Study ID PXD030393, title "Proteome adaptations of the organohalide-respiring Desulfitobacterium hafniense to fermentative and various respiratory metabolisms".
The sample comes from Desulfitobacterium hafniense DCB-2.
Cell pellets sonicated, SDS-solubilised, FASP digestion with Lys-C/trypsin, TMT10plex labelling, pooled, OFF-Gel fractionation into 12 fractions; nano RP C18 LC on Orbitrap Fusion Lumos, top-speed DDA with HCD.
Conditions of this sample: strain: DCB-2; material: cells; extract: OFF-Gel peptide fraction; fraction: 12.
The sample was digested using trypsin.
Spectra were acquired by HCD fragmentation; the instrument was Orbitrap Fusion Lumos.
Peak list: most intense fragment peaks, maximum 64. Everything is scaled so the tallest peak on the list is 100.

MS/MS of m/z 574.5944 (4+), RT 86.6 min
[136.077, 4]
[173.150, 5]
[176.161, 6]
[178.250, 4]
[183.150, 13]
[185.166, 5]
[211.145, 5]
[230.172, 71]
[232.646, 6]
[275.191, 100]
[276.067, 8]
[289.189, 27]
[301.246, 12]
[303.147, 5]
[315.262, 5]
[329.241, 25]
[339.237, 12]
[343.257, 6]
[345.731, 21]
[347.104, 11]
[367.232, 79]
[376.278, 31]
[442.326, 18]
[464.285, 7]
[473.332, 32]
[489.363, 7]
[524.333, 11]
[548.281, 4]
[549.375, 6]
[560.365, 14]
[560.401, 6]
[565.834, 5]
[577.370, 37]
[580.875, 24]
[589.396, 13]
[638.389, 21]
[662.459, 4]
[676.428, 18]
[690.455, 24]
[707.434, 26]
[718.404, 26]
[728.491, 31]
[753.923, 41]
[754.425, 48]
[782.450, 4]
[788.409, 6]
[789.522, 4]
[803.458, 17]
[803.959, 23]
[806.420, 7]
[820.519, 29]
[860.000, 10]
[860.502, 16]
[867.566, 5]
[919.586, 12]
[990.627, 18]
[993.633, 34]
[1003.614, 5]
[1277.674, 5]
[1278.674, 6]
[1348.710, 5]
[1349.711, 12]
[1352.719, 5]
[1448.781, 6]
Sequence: (tmt)-HPLLVAC(cam)DIYRPAAIK(tmt)
Confidence in the match: almost certain, 99%
Lower-ranked matches: none
PTMs: a TMT 6/10/11-plex tag on the N-terminus, carbamidomethylation on C7 and a TMT 6/10/11-plex tag on K16
Precursor error: +6.4 ppm
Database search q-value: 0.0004
Protein: Signal recognition particle protein (ffh, B8FRL7)
Precursor neutral mass: 2294.348 Da
Fragment assignments: b1 = 367.232, whole tag = 230.172, y11^2 13C = 754.425, y11^2 = 753.923, b3 = 577.370, y1 = 376.278, y5 = 728.491, b3^2 = 289.189, y10^2 = 718.404, y8^2 = 580.875, b4 = 690.455, y12^2 13C = 803.959, b4^2 = 345.731, y9^2 = 638.389, y12^2 = 803.458, y13^2 13C = 860.502, PL-CO internal = 183.150, a1 = 339.237, y7^2 = 524.333, AC(cam)D internal = 347.104, y13^2 = 860.000, C(cam)D internal = 276.067, b2 = 464.285, y2 = 489.363, b2^2 = 232.646, a3 = 549.375, y3 = 560.401, PL internal = 211.145, y6-NH3 = 867.566, a4 = 662.459, b5 = 789.522, imm Y = 136.077